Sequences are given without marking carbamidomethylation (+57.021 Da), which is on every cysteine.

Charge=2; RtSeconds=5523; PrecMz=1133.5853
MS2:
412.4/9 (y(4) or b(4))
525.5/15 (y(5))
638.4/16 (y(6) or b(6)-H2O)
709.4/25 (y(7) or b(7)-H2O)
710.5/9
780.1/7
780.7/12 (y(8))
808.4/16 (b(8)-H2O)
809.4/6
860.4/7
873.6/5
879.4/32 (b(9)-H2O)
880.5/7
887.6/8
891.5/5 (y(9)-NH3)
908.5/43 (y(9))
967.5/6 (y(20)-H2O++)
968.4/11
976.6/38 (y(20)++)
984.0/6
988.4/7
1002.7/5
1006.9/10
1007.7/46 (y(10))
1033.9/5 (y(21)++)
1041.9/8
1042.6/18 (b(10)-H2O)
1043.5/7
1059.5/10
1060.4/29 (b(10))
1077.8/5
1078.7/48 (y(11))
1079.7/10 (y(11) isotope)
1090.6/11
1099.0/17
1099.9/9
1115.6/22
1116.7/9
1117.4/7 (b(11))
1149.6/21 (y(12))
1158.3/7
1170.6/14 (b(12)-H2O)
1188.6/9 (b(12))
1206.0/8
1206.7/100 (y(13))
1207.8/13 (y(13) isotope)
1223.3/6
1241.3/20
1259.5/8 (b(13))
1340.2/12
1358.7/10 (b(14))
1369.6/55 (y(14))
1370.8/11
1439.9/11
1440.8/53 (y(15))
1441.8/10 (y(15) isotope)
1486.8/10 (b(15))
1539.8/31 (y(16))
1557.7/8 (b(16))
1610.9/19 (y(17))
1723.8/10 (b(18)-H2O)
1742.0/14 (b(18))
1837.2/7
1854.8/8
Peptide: SINPDEAVAYGAAVQAAILSGDK[+6.0201]
Conf.: firm
Modifications: a heavy SILAC label on K23
Precursor mass error: -1.0 ppm
Matched intensity: 74%
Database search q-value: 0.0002
Precursor neutral mass: 2265.156 Da
Residues the ladder does not order: S1-I2, P4-E6, A17-I18, L19-K23

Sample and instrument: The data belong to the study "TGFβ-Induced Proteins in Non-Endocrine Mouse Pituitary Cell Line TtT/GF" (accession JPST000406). Sampled organism(s): Mus musculus. Sample conditions: strain: TtT/GF; material: cultured cells; silac mix: vehicle (light) and SB431542 TGFβ receptor I inhibitor (heavy); fraction: fraction 2. Digestion was done with trypsin. The peptides were measured on LTQ Orbitrap. Fragments were measured at unit resolution, so match them within 0.5 m/z.